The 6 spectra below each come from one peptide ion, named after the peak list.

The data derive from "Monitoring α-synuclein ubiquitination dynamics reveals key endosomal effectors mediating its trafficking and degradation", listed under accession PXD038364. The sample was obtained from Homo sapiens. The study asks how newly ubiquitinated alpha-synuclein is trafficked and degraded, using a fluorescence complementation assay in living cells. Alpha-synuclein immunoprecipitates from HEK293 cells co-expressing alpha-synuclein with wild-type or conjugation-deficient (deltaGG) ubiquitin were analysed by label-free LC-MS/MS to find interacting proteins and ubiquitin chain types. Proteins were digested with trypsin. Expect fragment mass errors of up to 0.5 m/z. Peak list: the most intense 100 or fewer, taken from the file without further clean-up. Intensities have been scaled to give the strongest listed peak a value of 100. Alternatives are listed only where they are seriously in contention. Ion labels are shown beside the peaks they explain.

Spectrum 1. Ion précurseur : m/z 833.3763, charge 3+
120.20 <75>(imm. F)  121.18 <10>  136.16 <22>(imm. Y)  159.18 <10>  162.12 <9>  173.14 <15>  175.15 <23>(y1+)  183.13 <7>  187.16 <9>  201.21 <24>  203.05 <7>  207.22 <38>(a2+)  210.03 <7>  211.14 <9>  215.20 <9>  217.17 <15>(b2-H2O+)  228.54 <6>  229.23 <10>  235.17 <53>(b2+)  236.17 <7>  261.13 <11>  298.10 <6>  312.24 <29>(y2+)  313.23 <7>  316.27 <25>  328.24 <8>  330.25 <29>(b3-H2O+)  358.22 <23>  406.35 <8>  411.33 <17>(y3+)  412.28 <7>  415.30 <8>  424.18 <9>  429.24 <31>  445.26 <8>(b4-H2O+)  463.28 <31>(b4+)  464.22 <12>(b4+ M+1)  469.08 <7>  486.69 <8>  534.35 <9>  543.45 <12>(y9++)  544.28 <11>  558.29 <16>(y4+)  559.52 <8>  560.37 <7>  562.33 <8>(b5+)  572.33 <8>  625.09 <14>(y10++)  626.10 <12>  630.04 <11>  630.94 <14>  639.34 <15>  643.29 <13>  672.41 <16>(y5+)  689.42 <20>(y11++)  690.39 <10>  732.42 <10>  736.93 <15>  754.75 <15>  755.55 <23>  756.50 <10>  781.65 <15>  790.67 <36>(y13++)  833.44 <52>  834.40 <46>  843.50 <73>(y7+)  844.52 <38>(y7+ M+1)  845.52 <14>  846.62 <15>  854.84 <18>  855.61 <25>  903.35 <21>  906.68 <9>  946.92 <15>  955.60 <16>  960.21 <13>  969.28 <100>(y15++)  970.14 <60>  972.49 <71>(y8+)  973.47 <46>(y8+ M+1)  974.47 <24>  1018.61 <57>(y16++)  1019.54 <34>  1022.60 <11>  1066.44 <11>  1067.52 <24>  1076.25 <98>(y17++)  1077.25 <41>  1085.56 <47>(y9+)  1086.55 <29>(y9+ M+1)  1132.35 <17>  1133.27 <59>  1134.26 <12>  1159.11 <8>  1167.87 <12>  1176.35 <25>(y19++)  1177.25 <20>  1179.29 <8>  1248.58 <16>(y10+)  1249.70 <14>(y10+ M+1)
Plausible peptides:
- FSLDVC[+125.0477]EAMEYLEGNNFVHR, high, 90%

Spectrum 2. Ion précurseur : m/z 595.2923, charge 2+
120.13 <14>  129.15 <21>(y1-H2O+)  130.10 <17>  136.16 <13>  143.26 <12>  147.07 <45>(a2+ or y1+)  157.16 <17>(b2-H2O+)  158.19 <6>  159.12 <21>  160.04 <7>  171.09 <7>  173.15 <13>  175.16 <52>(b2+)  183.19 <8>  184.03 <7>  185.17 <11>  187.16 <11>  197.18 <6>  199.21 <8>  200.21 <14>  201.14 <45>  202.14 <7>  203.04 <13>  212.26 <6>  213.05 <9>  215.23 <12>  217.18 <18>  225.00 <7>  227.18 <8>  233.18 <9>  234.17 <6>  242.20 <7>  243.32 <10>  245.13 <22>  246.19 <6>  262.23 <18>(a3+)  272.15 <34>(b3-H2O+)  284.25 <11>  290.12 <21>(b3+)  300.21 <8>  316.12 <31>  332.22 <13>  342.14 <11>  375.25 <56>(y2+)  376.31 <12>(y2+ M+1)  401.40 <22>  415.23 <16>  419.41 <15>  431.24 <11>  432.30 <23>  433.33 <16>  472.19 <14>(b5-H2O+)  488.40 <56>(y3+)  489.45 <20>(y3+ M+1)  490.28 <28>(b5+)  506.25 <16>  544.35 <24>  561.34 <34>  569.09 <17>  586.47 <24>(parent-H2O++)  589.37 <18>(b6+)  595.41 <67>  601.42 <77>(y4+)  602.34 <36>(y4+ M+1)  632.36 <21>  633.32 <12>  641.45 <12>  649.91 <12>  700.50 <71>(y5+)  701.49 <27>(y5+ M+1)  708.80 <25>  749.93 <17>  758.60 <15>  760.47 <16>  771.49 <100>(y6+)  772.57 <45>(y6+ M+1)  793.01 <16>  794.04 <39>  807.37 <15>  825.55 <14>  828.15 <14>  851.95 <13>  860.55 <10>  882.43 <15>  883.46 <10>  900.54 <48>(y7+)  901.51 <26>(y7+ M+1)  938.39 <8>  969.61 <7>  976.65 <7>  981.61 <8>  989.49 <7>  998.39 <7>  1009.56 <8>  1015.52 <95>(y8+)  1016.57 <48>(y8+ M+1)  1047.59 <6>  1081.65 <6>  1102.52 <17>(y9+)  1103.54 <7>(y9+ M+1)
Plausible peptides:
- SSDEAVILC[+125.0477]K, high, 90%

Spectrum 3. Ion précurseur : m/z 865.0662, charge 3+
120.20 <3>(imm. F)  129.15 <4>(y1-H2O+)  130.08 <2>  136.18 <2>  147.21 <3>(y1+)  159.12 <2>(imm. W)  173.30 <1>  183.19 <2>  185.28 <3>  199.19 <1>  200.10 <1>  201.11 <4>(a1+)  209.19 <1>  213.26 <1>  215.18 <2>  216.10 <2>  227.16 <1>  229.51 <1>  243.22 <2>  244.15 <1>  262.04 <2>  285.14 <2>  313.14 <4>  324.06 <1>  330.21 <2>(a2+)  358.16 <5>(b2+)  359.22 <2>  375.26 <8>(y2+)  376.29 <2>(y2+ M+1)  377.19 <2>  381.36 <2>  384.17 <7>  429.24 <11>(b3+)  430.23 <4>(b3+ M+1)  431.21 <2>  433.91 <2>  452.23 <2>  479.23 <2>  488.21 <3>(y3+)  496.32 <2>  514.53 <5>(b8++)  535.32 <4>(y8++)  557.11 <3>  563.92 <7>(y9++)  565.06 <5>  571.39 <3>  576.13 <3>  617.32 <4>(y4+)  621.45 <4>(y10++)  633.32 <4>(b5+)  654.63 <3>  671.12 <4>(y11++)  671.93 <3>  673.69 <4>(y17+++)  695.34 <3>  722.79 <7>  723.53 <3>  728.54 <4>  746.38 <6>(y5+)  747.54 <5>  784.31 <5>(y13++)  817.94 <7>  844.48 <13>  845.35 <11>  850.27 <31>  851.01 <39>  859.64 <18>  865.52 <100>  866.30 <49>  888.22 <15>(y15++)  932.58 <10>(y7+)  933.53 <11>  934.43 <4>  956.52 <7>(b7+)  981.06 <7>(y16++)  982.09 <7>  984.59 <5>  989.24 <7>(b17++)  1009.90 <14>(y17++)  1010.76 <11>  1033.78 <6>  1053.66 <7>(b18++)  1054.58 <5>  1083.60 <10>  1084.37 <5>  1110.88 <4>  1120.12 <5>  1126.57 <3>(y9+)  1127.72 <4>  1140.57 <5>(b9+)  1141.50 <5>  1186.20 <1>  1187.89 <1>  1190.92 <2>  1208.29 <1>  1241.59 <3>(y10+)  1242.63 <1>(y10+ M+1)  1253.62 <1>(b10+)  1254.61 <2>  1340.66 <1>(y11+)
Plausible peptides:
- C[+125.0477]EAFGWHAIIVDGHSVEELC[+125.0477]K, high, 90%

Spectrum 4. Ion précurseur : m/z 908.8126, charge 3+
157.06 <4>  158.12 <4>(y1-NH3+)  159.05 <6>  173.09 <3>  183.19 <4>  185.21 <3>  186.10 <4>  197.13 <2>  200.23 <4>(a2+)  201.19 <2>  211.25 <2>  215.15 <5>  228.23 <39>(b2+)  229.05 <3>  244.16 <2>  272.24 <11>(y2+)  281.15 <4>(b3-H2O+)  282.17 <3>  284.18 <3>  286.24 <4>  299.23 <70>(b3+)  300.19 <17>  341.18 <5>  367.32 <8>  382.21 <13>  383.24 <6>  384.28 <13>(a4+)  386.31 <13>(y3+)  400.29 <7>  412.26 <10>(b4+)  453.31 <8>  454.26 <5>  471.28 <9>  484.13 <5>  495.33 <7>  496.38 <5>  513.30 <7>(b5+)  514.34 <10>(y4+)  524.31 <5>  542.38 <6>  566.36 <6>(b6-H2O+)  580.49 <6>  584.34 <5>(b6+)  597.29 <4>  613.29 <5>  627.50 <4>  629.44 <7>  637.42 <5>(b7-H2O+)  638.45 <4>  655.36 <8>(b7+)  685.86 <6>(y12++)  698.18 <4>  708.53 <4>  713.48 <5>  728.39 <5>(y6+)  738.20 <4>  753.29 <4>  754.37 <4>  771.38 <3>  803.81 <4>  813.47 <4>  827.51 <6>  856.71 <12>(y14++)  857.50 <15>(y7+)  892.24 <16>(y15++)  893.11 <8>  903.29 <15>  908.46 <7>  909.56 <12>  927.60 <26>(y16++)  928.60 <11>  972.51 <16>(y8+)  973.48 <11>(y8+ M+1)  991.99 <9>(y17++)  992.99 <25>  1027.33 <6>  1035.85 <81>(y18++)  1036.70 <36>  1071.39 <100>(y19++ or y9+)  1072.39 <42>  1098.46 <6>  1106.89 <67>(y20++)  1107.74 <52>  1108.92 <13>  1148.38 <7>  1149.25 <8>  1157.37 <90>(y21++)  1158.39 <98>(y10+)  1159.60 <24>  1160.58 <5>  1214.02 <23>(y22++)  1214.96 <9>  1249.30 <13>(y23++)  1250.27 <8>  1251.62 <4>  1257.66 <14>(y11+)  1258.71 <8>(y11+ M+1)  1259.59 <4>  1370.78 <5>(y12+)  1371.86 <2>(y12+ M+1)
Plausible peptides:
- INALTAASEAAC[+125.0477]LIVSVDETIKNPR, high, 90%

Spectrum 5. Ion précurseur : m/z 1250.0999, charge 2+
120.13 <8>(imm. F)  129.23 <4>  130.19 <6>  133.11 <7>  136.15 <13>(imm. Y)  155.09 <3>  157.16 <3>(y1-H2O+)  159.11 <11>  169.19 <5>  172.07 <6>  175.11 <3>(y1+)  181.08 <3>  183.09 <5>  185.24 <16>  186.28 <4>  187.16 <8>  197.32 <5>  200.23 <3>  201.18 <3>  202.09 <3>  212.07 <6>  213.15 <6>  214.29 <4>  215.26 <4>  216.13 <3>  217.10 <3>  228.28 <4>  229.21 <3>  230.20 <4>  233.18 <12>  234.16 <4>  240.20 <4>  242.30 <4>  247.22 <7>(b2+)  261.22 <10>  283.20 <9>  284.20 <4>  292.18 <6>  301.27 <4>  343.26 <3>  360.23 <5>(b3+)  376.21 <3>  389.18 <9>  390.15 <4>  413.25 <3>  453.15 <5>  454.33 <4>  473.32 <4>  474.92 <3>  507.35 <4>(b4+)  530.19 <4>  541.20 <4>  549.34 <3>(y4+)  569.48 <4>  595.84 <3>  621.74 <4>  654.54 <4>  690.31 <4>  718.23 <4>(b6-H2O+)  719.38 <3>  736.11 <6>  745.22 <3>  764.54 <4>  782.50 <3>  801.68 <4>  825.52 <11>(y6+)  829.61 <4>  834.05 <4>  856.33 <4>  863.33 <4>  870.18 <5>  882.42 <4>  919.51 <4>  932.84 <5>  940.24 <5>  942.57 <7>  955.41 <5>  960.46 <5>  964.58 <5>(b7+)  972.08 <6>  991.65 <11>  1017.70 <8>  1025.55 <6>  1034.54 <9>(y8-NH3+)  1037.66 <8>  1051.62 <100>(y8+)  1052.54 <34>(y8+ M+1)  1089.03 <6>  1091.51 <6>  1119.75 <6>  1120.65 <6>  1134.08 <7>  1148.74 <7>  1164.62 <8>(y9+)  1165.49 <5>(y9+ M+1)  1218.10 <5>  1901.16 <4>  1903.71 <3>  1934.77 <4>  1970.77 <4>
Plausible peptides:
- VFIM[+15.9949]DNC[+125.0477]EELIPEYLNFIR, high, 90%

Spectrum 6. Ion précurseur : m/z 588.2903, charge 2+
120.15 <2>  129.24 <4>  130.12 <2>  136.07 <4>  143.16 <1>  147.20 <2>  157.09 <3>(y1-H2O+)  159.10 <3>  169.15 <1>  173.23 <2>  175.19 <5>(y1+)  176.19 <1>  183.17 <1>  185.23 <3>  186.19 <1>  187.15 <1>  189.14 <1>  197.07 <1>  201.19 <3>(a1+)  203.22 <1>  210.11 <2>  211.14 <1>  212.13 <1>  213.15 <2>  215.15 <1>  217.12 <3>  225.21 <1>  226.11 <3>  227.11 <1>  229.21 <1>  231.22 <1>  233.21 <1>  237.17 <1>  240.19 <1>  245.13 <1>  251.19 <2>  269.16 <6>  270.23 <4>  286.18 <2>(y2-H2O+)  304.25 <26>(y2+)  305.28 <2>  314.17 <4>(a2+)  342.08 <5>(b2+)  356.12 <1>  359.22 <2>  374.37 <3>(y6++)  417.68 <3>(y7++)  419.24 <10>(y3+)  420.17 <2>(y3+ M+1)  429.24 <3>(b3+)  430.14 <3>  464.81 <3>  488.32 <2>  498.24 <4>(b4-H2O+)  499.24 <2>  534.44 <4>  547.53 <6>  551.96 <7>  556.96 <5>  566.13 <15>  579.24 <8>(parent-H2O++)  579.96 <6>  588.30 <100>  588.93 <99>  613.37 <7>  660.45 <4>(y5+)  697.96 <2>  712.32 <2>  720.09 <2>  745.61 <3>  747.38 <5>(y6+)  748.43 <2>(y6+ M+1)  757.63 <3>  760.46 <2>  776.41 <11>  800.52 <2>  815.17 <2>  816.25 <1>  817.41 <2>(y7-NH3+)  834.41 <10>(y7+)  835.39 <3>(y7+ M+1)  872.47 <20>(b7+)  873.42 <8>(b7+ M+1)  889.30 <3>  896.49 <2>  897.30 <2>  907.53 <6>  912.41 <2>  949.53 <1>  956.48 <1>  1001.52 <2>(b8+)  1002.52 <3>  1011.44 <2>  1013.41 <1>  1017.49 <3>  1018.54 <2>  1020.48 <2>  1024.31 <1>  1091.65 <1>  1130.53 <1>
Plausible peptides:
- C[+125.0477]LSSLKDER, high, 90%